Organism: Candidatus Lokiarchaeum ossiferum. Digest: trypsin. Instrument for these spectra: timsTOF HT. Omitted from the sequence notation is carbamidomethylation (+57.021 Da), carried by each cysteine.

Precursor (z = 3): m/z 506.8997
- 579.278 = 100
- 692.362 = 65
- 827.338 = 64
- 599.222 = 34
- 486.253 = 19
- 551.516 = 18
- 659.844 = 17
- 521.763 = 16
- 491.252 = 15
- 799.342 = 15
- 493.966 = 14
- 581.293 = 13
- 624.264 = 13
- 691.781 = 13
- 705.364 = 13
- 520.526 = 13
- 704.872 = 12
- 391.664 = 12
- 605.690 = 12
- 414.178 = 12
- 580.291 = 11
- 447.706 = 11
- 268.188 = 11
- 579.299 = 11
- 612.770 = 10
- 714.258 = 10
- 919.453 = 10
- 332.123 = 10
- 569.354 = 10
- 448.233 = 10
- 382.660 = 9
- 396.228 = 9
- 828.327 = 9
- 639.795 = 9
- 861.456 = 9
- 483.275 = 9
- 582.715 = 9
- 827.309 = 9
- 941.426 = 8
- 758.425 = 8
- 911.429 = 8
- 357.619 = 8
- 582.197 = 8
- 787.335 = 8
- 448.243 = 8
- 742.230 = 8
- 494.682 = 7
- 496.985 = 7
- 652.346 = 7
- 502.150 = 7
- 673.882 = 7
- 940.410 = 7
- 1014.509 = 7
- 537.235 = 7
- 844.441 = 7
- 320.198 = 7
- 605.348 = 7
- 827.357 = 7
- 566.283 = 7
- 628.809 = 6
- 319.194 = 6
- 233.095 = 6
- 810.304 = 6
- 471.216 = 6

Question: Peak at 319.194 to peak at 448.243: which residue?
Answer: It works out to 129.049, which fits glutamate (E) (residue mass 129.043).

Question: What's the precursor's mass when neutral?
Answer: By the relation M = (m/z − 1.00728) × 3, M is 1517.677 Da.

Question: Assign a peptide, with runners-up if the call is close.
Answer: SNHEMDLLMEATK
Posterior probability: 99%

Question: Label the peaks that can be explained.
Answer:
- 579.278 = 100 y5
- 692.362 = 65 y6
- 827.338 = 64 b7
- 599.222 = 34 b5
- 486.253 = 19 ?
- 551.516 = 18 ?
- 659.844 = 17 ?
- 521.763 = 16 ?
- 491.252 = 15 ?
- 799.342 = 15 a7
- 493.966 = 14 ?
- 581.293 = 13 ?
- 624.264 = 13 ?
- 691.781 = 13 ?
- 705.364 = 13 ?
- 520.526 = 13 ?
- 704.872 = 12 ?
- 391.664 = 12 ?
- 605.690 = 12 ?
- 414.178 = 12 b7++
- 580.291 = 11 ?
- 447.706 = 11 ?
- 268.188 = 11 ?
- 579.299 = 11 ?
- 612.770 = 10 ?
- 714.258 = 10 b6
- 919.453 = 10 ?
- 332.123 = 10 ?
- 569.354 = 10 ?
- 448.233 = 10 ?
- 382.660 = 9 ?
- 396.228 = 9 ?
- 828.327 = 9 ?
- 639.795 = 9 ?
- 861.456 = 9 ?
- 483.275 = 9 ?
- 582.715 = 9 ?
- 827.309 = 9 ?
- 941.426 = 8 ?
- 758.425 = 8 ?
- 911.429 = 8 ?
- 357.619 = 8 ?
- 582.197 = 8 b5-NH3
- 787.335 = 8 ?
- 448.243 = 8 y4
- 742.230 = 8 ?
- 494.682 = 7 ?
- 496.985 = 7 ?
- 652.346 = 7 ?
- 502.150 = 7 ?
- 673.882 = 7 ?
- 940.410 = 7 b8
- 1014.509 = 7 ?
- 537.235 = 7 ?
- 844.441 = 7 ?
- 320.198 = 7 ?
- 605.348 = 7 ?
- 827.357 = 7 ?
- 566.283 = 7 ?
- 628.809 = 6 ?
- 319.194 = 6 y3
- 233.095 = 6 ?
- 810.304 = 6 b7-NH3
- 471.216 = 6 ?

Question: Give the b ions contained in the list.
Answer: b5, b6, b7 and b8.

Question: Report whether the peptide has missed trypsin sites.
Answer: Zero.